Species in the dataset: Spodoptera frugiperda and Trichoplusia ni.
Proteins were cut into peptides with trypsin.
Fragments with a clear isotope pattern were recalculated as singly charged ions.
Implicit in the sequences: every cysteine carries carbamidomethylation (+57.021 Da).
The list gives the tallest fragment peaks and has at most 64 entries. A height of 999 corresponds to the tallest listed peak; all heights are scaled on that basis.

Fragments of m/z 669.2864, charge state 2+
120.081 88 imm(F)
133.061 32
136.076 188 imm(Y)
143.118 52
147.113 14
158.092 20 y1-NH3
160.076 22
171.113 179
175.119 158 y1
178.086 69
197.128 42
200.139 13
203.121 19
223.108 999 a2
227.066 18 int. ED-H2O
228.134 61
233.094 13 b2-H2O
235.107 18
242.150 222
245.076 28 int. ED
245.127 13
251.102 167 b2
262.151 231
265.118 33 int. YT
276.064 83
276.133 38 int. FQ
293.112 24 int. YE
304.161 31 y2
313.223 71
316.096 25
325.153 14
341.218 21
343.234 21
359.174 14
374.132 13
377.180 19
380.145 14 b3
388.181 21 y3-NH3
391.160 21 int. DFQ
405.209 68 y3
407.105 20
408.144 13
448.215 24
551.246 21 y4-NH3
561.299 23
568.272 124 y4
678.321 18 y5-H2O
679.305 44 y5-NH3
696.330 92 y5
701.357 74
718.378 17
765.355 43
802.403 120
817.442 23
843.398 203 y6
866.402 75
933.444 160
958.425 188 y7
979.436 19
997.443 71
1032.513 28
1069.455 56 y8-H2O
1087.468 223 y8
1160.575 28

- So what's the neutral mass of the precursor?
  Applying (m/z − 1.00728) × 2 yields 1336.558 Da.

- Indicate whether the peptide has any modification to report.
  No modification to report.

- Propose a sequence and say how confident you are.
  SYEDFQYTER (0.99)

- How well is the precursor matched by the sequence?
  Theory gives m/z 669.2859; the error is then +0.8 ppm.

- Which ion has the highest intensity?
  m/z: 223.108 | Ion: a2 | Description: the first 2 residues (SY), charge 1+, minus CO

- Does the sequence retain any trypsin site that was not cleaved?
  The peptide contains none.